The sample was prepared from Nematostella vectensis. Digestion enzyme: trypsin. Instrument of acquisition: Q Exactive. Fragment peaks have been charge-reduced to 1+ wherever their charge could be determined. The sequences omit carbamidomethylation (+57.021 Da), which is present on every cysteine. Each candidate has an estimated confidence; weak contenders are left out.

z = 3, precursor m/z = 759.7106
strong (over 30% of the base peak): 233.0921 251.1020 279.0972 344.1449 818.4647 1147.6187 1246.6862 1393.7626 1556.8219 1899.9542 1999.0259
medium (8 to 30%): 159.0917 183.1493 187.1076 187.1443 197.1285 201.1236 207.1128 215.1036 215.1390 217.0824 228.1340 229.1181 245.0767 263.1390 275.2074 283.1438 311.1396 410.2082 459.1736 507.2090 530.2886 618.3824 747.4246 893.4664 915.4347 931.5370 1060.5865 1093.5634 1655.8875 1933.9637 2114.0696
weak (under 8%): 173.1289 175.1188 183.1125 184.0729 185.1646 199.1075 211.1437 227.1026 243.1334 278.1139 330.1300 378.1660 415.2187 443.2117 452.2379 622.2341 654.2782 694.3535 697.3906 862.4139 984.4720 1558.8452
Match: YDVDEVYFVSEIAETLEKK (99%)
Formula: C104H157N21O36
Calculated monoisotopic mass: 2276.1100 Da
Share of listed intensity explained: 79%
Bonds covered: 14 of 18
Taxon: Nematostella vectensis
Precursor neutral mass: 2276.110 Da
Order taken from the database: D4-E5, T15-E17
Assignments: 275.21 [y2]; 618.38 [y5]; 747.42 [y6]; 818.46 [y7]; 931.54 [y8]; 1060.59 [y9]; 1147.62 [y10]; 1246.69 [y11]; 1393.76 [y12]; 1556.82 [y13]; 1655.89 [y14]; 1899.95 [y16]; 1999.03 [y17]; 2114.07 [y18]; 279.10 [b2]; 378.17 [b3]; 622.23 [b5]; 251.10 [a2]; 187.11 [int. VS]; 187.14 [int. TL-CO]; 197.13 [int. TL-H2O]; 201.12 [int. EV-CO]; 215.10 [int. DV]; 215.14 [int. TL]; 217.08 [int. SE]; 229.12 [int. EV]; 243.13 [int. EI]; 245.08 [int. DE]; 263.14 [int. VY]; 283.14 [int. YF-CO]; 311.14 [int. YF]; 330.13 [int. DVD]; 344.14 [int. VDE]; 410.21 [int. VYF]; 415.22 [int. IAET]; 443.21 [int. VDEV]; 459.17 [int. DVDE]; 507.21 [int. DEVY]